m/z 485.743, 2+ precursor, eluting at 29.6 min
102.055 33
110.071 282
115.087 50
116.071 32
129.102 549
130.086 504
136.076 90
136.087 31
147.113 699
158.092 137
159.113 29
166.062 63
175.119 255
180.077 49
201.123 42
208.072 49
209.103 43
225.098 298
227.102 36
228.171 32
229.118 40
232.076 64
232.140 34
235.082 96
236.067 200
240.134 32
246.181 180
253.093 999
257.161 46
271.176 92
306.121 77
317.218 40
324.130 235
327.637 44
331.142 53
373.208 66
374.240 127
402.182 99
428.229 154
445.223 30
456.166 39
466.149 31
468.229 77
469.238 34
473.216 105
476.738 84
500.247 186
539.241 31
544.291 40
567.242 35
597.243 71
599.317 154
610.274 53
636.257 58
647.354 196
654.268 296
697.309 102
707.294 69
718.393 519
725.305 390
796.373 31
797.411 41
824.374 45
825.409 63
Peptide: DHAC(cam)LGAVK
Estimated confidence: 99%
Mods: carbamidomethylation on C4
Calculated mass: 969.4702 Da
Explained intensity: 74%
Bond coverage: 7 of 8
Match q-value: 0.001
Neutral mass: 969.471 Da
Residues the ladder does not order: C4-L5
Peak annotations:
110.071	imm. H
129.102	y1-H2O
130.086	y1-NH3
147.113	y1
209.103	int(HA)
225.098	a2
228.171	y2-H2O
232.076	int(AC(cam))
235.082	b2-H2O
246.181	y2
253.093	b2
306.121	b3-H2O
317.218	y3
324.130	b3
327.637	b6++
331.142	int(C(cam)LG)
374.240	y4
402.182	int(AC(cam)LG)
428.229	y8++
466.149	b4-H2O
476.738	prec-H2O++
597.243	b5
636.257	b6-H2O
647.354	y6
654.268	b6
697.309	a7
707.294	b7-H2O
718.393	y7
725.305	b7
796.373	a8
824.374	b8

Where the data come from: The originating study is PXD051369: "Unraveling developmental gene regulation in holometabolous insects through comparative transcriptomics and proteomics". Sample: Bombyx mori. Recorded for this sample: material: whole animal; time: egg, freshly laid (white); stage: egg. The peptides come from proteins digested with trypsin. Run on Orbitrap Exploris 480, fragmented with HCD.